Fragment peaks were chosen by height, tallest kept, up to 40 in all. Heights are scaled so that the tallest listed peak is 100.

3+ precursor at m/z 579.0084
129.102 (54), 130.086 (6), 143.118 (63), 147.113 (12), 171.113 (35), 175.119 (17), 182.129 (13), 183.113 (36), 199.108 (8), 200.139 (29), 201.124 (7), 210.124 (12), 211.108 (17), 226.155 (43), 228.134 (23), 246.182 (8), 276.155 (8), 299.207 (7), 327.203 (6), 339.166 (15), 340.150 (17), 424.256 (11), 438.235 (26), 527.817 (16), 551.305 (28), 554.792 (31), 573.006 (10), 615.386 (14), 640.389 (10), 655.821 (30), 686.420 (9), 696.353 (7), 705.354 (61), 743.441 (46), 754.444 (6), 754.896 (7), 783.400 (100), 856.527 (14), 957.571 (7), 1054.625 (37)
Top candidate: QVEVPKPTIGAGQALVK
Assignment confidence: 0.99
Modified residues: none
Elemental formula: C78H135N21O23
Matched intensity: 45%
Backbone bonds with an ion: 10 of 16
From protein: Oxidoreductase putative phenylacetaldehyde reductase and alcohol dehydrogenase domains (FRAAL2487, Q0RMW0)
Protein positions: 24-40
Precursor neutral mass: 1734.003 Da
Ions assigned: y1-H2O (129.102), y1-NH3 (130.086), y1 (147.113), a2 (200.139), b2-H2O (210.124), b2-NH3 (211.108), b2 (228.134), y2 (246.182), internal KPT (327.203), b3-H2O (339.166), b3-NH3 (340.150), internal PKPT (424.256), b4-H2O (438.235), y11²⁺ (527.817), precursor-H2O³⁺ (573.006), y6 (615.386), y13²⁺ (640.389), y7 (686.420), y8 (743.441), y15²⁺ (754.444), y9 (856.527), y10 (957.571), y11 (1054.625)

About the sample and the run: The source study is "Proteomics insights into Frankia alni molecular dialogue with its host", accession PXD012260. Sampled organism(s): Frankia alni ACN14a. Sample conditions: strain: ACN14a. enzyme=trypsin. Analysis was carried out on Q Exactive.